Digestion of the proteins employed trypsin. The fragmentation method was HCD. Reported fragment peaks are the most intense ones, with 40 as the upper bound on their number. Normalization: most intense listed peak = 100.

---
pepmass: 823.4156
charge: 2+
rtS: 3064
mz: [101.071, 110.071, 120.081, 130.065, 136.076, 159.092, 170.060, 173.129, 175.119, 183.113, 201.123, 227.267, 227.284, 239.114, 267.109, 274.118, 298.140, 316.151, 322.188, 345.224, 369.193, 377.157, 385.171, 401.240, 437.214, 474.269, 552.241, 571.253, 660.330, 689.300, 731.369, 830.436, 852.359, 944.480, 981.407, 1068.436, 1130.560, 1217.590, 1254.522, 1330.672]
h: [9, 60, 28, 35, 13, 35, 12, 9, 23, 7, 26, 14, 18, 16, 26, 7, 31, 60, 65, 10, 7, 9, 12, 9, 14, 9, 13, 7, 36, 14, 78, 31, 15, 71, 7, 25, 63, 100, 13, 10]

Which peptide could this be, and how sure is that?
1) LSDISWNVAGEEAVR - very strong, 99%

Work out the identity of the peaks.
| m/z | ion |
|---|---|
| 159.09 | imm W |
| 173.13 | a(2)+ |
| 175.12 | y(1)+ |
| 183.11 | b(2)-H2O+ |
| 201.12 | b(2)+ |
| 274.12 | internal SW |
| 298.14 | b(3)-H2O+ |
| 316.15 | b(3)+ |
| 345.22 | y(3)+ |
| 474.27 | y(4)+ |
| 660.33 | y(6)+ |
| 731.37 | y(7)+ |
| 830.44 | y(8)+ |
| 944.48 | y(9)+ |
| 1130.56 | y(10)+ |
| 1217.59 | y(11)+ |
| 1330.67 | y(12)+ |

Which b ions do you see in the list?
b2 and b3.